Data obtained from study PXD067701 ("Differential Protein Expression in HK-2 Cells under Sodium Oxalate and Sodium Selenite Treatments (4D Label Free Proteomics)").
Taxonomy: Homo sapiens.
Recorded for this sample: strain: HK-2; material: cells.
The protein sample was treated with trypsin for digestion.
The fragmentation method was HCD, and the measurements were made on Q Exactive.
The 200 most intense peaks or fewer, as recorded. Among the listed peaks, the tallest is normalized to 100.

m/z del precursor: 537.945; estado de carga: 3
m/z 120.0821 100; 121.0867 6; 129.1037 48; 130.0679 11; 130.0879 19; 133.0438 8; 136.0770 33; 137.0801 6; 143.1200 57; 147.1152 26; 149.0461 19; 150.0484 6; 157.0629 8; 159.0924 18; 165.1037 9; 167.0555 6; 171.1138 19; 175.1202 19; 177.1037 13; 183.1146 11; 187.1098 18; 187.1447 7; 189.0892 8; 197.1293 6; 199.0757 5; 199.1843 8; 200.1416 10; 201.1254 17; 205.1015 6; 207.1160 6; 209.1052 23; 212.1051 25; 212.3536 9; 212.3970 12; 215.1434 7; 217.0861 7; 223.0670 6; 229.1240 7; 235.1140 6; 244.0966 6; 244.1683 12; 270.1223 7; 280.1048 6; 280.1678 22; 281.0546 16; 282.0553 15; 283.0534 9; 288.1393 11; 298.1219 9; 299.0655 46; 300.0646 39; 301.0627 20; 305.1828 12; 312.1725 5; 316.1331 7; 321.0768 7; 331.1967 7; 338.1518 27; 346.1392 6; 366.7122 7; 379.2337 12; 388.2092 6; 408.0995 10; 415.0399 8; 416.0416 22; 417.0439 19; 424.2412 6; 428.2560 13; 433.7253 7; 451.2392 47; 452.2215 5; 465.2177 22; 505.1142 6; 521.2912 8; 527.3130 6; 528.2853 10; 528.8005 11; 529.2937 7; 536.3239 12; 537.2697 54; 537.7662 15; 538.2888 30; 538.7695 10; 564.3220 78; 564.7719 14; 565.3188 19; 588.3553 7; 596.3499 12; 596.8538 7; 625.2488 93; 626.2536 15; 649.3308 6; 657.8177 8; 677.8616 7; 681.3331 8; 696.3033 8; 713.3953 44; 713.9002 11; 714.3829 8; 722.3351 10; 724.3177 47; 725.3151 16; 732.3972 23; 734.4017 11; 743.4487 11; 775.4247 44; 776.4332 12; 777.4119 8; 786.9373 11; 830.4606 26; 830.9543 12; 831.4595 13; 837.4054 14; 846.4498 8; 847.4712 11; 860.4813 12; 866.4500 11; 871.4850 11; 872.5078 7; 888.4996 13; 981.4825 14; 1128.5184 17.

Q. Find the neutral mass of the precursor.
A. Mass (neutral) 1610.813 Da, computed as (m/z − 1.00728) × 3.

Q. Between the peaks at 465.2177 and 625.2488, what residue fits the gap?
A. The separation is 160.0311, consistent with cysteine (C) with carbamidomethylation at residue mass 160.0306.

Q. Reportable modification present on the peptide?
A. Yes, the peptide is modified: carbamidomethylation on C10 and carbamidomethylation on C11.

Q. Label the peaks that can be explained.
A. 129.1037 is y1-H2O | 130.0879 is y1-NH3 | 133.0438 is immonium C(cam) | 147.1152 is y1 | 200.1416 is y2-H2O | 201.1254 is y2-NH3 | 209.1052 is b2 | 305.1828 is y3 | 331.1967 is b6(2+) | 338.1518 is b3 | 388.2092 is b7(2+) | 451.2392 is b4 | 465.2177 is y4 | 536.3239 is a5 | 564.3220 is b5 | 625.2488 is y5 | 626.2536 is y5 isotope | 724.3177 is y6 | 725.3151 is y6 isotope | 775.4247 is b7 | 776.4332 is b7 isotope | 837.4054 is y7 | 871.4850 is b8-NH3 | 888.4996 is b8

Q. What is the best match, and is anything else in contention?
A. AHEILPNLVC[Carbamidomethyl]C[Carbamidomethyl]SAK (prob. 99%)